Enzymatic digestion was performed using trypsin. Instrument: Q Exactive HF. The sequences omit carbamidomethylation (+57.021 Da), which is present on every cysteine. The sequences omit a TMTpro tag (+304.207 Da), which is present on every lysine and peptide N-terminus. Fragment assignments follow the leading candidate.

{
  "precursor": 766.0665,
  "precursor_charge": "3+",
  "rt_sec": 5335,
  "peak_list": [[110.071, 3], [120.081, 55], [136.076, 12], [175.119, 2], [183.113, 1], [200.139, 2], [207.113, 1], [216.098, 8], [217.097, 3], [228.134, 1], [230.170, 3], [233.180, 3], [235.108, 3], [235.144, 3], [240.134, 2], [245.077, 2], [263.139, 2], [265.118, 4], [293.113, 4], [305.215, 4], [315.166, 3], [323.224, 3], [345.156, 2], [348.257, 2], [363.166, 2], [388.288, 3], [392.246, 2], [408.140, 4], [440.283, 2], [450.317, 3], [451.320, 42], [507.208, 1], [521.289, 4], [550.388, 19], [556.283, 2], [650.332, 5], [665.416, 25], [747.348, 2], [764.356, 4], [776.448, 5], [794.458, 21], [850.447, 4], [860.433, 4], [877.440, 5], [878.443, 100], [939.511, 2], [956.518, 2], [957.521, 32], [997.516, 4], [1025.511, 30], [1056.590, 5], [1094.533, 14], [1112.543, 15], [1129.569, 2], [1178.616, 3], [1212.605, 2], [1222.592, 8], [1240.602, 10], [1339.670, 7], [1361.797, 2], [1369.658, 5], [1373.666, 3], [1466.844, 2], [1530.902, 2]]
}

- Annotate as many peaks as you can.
  m/z 451.320: y1
m/z 550.388: y2
m/z 665.416: y3
m/z 794.458: y4
m/z 957.521: y5
m/z 1056.590: y6
m/z 392.246: b1
m/z 521.289: b2
m/z 650.332: b3
m/z 878.443: b5
m/z 1025.511: b6
m/z 1112.543: b7
m/z 1240.602: b8
m/z 1339.670: b9
m/z 776.448: y4-H2O
m/z 939.511: y5-H2O
m/z 747.348: b4-H2O
m/z 860.433: b5-H2O
m/z 1094.533: b7-H2O
m/z 1222.592: b8-H2O
m/z 850.447: a5
m/z 997.516: a6
m/z 1212.605: a8
m/z 200.139: QV-CO internal
m/z 207.113: FS-CO internal
m/z 216.098: SQ internal
m/z 217.097: FS-H2O internal
m/z 228.134: QV internal
m/z 235.108: FS internal
m/z 235.144: VY-CO internal
m/z 245.077: ED internal
m/z 263.139: VY internal
m/z 265.118: YE-CO internal
m/z 293.113: YE internal
m/z 315.166: SQV internal
m/z 345.156: FSQ-H2O internal
m/z 363.166: FSQ internal
m/z 408.140: YED internal
m/z 507.208: VYED internal
m/z 120.081: imm F
m/z 136.076: imm Y
m/z 305.215: whole tag

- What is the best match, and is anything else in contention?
  SEEDLFSQVYEDVK
Assignment confidence: 0.99

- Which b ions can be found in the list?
  b1, b2, b3, b5, b6, b7, b8 and b9.

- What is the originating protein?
  Nicotinamide riboside kinase 1 (Nmrk1, Q6AY91), residues 173 to 186 (shared; other genes: 1).

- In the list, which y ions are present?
  y1, y2, y3, y4, y5 and y6.

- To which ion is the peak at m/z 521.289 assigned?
  The peak at m/z 521.289 is assigned to b2, which represents the first 2 residues (SE), charge 1+.